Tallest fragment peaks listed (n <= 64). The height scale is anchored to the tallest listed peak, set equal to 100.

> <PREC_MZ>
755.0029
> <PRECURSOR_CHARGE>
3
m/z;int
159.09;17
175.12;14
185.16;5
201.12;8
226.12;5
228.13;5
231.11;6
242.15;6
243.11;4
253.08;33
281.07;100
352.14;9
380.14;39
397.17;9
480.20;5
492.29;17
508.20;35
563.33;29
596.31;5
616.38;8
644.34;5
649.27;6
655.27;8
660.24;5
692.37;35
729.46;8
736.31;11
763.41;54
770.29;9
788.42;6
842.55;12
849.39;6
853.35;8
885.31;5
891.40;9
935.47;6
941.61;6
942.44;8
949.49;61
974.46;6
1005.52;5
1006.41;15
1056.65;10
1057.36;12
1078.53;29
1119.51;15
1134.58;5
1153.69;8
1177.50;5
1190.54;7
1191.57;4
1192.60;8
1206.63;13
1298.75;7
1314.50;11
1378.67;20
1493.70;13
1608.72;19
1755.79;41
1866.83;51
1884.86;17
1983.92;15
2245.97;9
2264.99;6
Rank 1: C(pyrocam)HVQFDDGDKEWAEAGFIR, probability 75%
Precursor neutral mass: 2261.987 Da
Fragment annotation:
m/z 159.09: immonium W
m/z 175.12: y(1)
m/z 228.13: internal VQ
m/z 253.08: a(2)
m/z 281.07: b(2)
m/z 352.14: a(3)
m/z 380.14: b(3)
m/z 480.20: a(4)
m/z 492.29: y(4)
m/z 508.20: b(4)
m/z 563.33: y(5)
m/z 655.27: b(5)
m/z 692.37: y(6)
m/z 763.41: y(7)
m/z 770.29: b(6)
m/z 949.49: y(8)
m/z 1057.36: b(9)
m/z 1078.53: y(9)
m/z 1206.63: y(10)
m/z 1314.50: b(11)
m/z 1378.67: y(12)
m/z 1493.70: y(13)
m/z 1608.72: y(14)
m/z 1755.79: y(15)
m/z 1866.83: y(16)-NH3

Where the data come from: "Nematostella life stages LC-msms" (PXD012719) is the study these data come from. The sample derives from Nematostella vectensis. The peptides result from digestion with trypsin. MS used: Q Exactive. Charge deconvolution was applied to those fragments whose charge was readable.